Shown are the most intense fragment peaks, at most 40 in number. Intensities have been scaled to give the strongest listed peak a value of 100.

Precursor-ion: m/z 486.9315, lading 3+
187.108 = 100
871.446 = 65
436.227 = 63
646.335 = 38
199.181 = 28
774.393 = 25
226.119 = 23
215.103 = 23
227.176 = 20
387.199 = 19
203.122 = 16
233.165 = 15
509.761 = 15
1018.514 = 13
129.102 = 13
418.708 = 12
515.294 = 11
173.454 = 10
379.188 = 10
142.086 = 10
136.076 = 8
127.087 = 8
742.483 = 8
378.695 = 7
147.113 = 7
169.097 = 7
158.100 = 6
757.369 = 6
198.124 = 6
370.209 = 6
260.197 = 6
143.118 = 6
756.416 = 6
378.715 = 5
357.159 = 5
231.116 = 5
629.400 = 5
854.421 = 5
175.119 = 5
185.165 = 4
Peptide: DVILFPQMKPRD
Posterior probability: 99%
Could also be: n/a
Mods: none
Elemental formula: C66H107N17O18S
Theoretical neutral mass: 1457.7701 Da
Precursor error: +1.8 ppm
Explained intensity: 74%
Cleavages seen: 7 of 11
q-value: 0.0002
Protein match: Lysine--tRNA ligase (lysS, Q8RG52)
Organism: Fusobacterium nucleatum
Order not fixed by the main ion series: D1-V2, P10-D12
Peaks accounted for:
a2	187.108
int(PQ-CO)	198.124
int(IL-CO)	199.181
b2	215.103
int(PQ)	226.119
int(IL)	227.176
int(PQM)	357.159
y6-H2O^2+	378.695
y6-NH3^2+	379.188
y3	387.199
y7^2+	436.227
y8^2+	509.761
y4	515.294
y5	646.335
y6-NH3	757.369
y6	774.393
y7-NH3	854.421
y7	871.446
y8	1018.514

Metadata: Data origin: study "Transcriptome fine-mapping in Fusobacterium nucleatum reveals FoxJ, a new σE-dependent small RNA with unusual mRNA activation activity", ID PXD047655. The specimen is from Fusobacterium nucleatum subsp. nucleatum ATCC 23726. Enzyme used for proteolysis: trypsin. Instrument used: Orbitrap Fusion. Fragmentation used: HCD.